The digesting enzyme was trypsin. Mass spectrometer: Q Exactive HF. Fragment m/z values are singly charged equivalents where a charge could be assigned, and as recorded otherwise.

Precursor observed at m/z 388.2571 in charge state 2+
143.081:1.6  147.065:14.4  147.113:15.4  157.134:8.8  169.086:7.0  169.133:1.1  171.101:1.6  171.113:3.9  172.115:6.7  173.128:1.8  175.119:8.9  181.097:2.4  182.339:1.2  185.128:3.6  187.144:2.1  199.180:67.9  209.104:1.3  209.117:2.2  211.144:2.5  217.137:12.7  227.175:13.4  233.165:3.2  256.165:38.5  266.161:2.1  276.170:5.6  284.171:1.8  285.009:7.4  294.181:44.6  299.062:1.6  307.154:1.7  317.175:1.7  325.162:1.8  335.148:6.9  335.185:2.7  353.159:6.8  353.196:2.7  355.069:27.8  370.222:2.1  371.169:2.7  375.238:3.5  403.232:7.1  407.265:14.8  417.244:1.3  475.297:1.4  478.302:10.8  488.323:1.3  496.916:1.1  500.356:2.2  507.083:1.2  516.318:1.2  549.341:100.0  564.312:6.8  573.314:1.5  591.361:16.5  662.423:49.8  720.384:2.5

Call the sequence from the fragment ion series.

The neutral mass calculated from the precursor m/z 388.2571 and charge 2+ is 774.500 Da.

y ions, from the C-terminus, starting at water plus a proton (19.018):
y1 147.113: +128.095 = K
y2 294.181: +147.068 = F
y3 407.265: +113.084 = L/I
y4 478.302: +71.037 = A
y5 549.341: +71.039 = A
y6 662.423: +113.082 = L/I
Beyond the last y ion, up to the whole peptide (MH+): 113.08 = L/I

The match is the peptide IIAALFK. Its calculated mass is 774.500 Da. The ladders do not distinguish L from I.

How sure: 0.99
Assigned peaks: int. AA at 143.081, y1 at 147.113, int. IA-CO at 157.134, int. IA at 185.128, a2 at 199.180, b2 at 227.175, int. IAA at 256.165, y2-H2O at 276.170, y2 at 294.181, int. AALF at 403.232, y3 at 407.265, y4 at 478.302, y5 at 549.341, y6 at 662.423